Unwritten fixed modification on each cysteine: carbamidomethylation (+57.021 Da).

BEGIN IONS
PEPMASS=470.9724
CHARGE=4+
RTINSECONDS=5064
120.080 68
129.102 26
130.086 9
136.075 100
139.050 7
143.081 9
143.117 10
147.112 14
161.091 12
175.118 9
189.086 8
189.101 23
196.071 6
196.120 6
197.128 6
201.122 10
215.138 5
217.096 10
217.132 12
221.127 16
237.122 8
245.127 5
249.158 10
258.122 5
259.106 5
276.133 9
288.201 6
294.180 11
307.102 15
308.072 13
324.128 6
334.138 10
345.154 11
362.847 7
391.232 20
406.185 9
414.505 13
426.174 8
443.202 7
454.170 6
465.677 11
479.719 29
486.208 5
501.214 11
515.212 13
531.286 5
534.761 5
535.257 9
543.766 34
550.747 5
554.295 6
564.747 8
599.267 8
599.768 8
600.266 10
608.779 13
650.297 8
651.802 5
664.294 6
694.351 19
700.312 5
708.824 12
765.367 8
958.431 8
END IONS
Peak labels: 120.080 (F immonium), 129.102 (y1-H2O), 130.086 (y1-NH3), 136.075 (Y immonium), 147.112 (y1), 161.091 (a2), 189.086 (b2), 196.120 (y3 2+), 294.180 (y2), 334.138 (b3-H2O), 391.232 (y3), 554.295 (y4), 599.768 (y10-NH3 2+), 600.266 (y10-NH3 2+ iso1), 651.802 (y11 2+), 700.312 (y12-NH3 2+), 708.824 (y12 2+), 765.367 (y13 2+)
Top candidate: STYLNSEPVVAQYPFK with a calcium ion in place of two protons (+37.947 Da); the site is not settled
Match confidence: 0.90
Other candidates: none close
Protein match: Titin (Ttn, A2ASS6)
Location: 24113-24128
Taxon: Mus musculus
Measured neutral mass: 1879.860 Da

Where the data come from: The analysed material came from Mus musculus. Conditions of this sample: strain: C57BL/6J; material: quadriceps muscle; extract: multiplexed kinase inhibitor bead enrichment. The peptides come from proteins digested with trypsin. The peptide ions were fragmented by HCD; the mass spectrometer was Q Exactive HF.